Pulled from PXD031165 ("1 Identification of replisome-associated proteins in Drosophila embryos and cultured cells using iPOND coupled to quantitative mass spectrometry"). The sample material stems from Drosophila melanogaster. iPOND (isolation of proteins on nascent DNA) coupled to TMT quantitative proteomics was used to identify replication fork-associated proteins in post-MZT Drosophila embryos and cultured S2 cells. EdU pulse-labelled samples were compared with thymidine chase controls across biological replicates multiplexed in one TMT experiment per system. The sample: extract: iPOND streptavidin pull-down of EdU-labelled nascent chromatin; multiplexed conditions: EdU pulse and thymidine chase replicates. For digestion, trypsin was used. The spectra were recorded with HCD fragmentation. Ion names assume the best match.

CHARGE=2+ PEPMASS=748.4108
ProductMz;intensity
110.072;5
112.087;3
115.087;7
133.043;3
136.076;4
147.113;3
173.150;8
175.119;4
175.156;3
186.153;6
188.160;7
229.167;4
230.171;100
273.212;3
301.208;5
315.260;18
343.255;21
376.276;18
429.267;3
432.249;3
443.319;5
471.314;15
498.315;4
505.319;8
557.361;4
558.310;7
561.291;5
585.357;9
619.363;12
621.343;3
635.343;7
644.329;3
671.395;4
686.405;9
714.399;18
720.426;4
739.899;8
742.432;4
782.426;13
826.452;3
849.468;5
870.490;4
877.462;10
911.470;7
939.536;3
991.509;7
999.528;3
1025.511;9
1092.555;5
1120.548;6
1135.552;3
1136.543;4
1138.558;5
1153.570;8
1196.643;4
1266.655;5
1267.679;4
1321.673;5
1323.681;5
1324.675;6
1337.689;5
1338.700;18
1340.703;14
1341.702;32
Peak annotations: 376.276 = y1; 505.319 = y2; 619.363 = y3; 782.426 = y4; 911.470 = y5; 1025.511 = y6; 1153.570 = y7; 343.255 = b1; 471.314 = b2; 585.357 = b3; 714.399 = b4; 877.462 = b5; 991.509 = b6; 1120.548 = b7; 1135.552 = y7-H2O; 1136.543 = y7-NH3; 315.260 = a1; 443.319 = a2; 557.361 = a3; 686.405 = a4; 849.468 = a5; 1092.555 = a7; 739.899 = precursor-NH3++; 136.076 = imm. Y; 230.171 = cleaved tag
Peptide matches:
#1 (tmt)-LQNEYNEK(tmt) (prob. 0.99)
Elemental formula: C60[13C]8H108N14[15N]2O21
Error: -0.9 ppm
Explained intensity: 60%
Bond coverage: 7 of 7
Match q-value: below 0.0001
Protein match: Structural maintenance of chromosomes protein (SMC1, Q9VCD8)
Location: 235-242
Stretches of unproven order: none